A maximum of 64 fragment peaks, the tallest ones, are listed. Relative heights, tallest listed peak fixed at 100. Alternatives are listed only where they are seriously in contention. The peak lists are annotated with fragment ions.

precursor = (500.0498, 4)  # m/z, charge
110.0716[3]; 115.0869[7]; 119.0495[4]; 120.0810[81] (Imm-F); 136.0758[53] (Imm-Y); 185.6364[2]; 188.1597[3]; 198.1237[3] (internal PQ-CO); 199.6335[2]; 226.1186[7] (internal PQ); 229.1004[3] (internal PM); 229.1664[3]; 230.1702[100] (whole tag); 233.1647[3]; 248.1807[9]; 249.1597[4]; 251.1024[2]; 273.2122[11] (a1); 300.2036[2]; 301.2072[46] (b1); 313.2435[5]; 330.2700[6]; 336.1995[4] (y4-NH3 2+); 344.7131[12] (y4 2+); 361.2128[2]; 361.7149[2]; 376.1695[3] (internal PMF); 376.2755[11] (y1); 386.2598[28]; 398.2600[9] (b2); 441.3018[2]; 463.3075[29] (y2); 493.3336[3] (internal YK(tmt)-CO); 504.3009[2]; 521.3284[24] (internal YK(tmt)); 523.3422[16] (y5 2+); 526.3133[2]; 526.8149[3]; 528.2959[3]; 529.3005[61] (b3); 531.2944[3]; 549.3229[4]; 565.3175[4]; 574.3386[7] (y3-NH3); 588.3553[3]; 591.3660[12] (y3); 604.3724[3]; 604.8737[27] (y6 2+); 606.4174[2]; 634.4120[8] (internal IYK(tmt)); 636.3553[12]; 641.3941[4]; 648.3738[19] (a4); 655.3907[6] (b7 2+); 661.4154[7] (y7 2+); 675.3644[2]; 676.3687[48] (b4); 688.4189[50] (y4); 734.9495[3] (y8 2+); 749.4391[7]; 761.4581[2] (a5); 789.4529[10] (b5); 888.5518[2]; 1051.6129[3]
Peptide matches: {"(tmt)-APMFIYK(tmt)PQSK(tmt)": "99%"}
Mods: a TMT 6/10/11-plex tag on the N-terminus, a TMT 6/10/11-plex tag on K7 and a TMT 6/10/11-plex tag on K11; Formula: C86[13C]12H156N17[15N]3O21S; Precursor error: -4.4 ppm; Intensity explained: 82%; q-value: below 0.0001; Source protein: Myotilin (MYOT, A0A9L0SLA5); Residues whose order the peaks leave open: none

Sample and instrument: Origin (species): Equus caballus. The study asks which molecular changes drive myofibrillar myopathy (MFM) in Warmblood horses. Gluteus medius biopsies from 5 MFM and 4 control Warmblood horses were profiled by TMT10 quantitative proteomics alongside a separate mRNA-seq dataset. Recorded for this sample: strain: Warmblood; material: gluteus medius muscle; mixed groups: myofibrillar myopathy and control horses in one TMT10 set; extract: RIPA buffer protein extract, tryptic peptides. Digest: trypsin. The instrument in this experiment was Q Exactive HF.